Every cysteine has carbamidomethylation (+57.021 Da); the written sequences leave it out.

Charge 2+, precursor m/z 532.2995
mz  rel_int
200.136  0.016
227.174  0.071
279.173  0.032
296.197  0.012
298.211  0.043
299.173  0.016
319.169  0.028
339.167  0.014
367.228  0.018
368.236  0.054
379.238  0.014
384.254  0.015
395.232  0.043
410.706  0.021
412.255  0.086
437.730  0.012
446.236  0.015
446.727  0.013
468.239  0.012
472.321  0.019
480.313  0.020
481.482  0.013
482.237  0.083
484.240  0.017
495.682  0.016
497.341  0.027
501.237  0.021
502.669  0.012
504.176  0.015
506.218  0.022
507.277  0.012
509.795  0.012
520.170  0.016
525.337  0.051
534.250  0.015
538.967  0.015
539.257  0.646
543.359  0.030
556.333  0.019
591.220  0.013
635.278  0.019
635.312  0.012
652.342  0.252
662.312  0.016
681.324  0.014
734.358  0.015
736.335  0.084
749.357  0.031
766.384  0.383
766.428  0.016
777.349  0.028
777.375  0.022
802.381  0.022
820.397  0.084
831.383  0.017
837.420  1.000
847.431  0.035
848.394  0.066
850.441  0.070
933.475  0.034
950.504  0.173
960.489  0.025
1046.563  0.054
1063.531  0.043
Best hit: LLANLGYGSR - confident, 99%
Modified residues: none | Precursor mass error: +2.1 ppm | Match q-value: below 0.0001 | Species: Caulobacter vibrioides | Observed mass: 1062.584 Da | Stretches of unproven order: G8-R10
Identified fragments:
227.17,b2
298.21,b3
299.17,int. LAN
319.17,y3
395.23,b4-NH3
410.71,y8-NH3++
412.26,b4
482.24,y4
497.34,a5
525.34,b5
539.26,y5
635.31,y6-NH3
652.34,y6
749.36,y7-NH3
766.38,y7
820.40,y8-NH3
837.42,y8
933.48,y9-NH3
950.50,y9

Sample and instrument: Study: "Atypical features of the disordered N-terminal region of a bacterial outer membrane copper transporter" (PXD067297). In terms of species, the sample is from Caulobacter vibrioides NA1000. Sample conditions: strain: NA1000; medium: PYE. Protein digestion was performed with trypsin. The mass spectrometer was timsTOF Pro.